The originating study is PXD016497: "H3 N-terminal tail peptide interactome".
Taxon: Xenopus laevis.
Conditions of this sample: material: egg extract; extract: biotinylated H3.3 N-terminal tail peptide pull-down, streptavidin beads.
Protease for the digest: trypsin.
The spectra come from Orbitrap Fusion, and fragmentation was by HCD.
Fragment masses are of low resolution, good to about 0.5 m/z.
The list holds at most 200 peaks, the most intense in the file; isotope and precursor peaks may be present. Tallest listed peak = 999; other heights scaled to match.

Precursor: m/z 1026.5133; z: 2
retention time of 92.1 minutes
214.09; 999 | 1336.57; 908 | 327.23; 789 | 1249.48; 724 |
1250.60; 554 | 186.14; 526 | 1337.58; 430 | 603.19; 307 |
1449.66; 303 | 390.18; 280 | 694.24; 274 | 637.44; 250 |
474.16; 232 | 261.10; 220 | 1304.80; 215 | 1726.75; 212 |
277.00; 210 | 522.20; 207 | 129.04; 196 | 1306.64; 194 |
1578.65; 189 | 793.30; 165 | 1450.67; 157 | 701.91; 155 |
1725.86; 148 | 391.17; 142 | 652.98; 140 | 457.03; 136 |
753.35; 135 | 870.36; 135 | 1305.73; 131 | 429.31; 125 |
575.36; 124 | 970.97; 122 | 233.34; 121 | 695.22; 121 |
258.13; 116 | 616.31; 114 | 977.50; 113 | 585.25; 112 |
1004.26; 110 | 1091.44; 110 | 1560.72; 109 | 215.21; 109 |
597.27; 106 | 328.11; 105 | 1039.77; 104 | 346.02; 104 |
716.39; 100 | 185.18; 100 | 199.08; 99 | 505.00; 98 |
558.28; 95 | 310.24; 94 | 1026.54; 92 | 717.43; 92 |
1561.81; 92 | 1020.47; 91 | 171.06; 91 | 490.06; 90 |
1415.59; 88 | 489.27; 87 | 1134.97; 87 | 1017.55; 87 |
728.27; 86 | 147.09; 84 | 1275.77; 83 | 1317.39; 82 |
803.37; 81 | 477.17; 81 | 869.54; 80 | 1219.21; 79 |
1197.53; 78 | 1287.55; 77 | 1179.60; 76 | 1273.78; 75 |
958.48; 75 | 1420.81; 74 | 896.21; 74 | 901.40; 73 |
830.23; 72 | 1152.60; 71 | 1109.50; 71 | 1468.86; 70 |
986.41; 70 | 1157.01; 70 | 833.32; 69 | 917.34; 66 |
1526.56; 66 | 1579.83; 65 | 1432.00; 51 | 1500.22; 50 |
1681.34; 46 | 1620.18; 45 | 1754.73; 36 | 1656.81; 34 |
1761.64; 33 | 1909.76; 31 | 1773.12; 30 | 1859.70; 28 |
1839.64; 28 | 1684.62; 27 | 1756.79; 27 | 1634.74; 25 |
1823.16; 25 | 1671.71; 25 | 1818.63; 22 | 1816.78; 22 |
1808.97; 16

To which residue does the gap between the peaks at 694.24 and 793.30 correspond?
gap=99.06; residue=valine (V); residue mass=99.07

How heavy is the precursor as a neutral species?
2051.012 Da. Working: subtract the proton mass 1.00728 from the m/z, then multiply by 2.

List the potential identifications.
* NVIFEITPTDEVGDFEVK (high)

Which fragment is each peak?
147.09 y1+, 522.20 y4+, 694.24 y6+, 793.30 y7+, 1336.57 y12+, 1449.66 y13+, 1578.65 y14+, 1725.86 y15+, 214.09 b2+, 327.23 b3+, 474.16 b4+, 603.19 b5+, 716.39 b6+, 1415.59 b13+, 129.04 y1-H2O+, 1020.47 y9-NH3+, 1560.72 y14-H2O+, 310.24 b3-NH3+, 585.25 b5-H2O+, 186.14 a2+, 1017.55 precursor-H2O++, 695.22 y6+ isotope, 1337.58 y12+ isotope, 1450.67 y13+ isotope, 1561.81 y14-H2O+ isotope, 1579.83 y14+ isotope

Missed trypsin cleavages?
No missed sites.